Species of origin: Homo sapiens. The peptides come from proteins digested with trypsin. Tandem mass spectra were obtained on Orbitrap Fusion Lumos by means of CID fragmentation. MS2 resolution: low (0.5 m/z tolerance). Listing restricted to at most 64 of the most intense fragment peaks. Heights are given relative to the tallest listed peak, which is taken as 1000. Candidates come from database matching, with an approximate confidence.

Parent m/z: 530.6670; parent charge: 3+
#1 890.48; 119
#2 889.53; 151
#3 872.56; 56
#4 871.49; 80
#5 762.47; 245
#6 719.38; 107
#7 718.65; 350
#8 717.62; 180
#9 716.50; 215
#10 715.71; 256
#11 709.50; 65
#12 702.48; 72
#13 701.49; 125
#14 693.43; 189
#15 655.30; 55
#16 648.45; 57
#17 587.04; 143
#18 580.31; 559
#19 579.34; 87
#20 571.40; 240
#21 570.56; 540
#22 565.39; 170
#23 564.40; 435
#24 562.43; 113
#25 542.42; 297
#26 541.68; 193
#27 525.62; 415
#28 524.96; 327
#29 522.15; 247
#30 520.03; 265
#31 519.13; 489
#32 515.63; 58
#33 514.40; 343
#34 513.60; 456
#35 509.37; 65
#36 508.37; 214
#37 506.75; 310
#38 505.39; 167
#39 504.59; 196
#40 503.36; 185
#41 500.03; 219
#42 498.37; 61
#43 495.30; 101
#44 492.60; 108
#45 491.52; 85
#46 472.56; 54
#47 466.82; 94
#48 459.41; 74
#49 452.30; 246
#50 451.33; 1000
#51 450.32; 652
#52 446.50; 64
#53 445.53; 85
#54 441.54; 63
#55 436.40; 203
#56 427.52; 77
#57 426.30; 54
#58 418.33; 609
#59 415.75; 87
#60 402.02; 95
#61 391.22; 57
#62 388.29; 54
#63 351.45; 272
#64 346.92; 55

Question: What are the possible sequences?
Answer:
1. [+304.2071]-IPSVSTHIK[+304.2071] [99%]

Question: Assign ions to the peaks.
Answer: y1 451.33, b1 418.33, b8 2+ 570.56, b7 2+ 513.60, y2 564.40, precursor-H2O 3+ 524.96, b4 2+ or y3 2+ 351.45, y1 13C 452.30, b6-H2O 2+ or y5-H2O 2+ 436.40, y2 13C 565.39, y5 or b6 889.53, y8 2+ 587.04, y3 or b4 701.49, y6 2+ 495.30, y4 2+ 402.02, y5 2+ or b6 2+ 445.53

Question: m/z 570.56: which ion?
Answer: The ion at m/z 570.56 is b8 2+, corresponding to the first 8 residues (IPSVSTHI), charge 2+.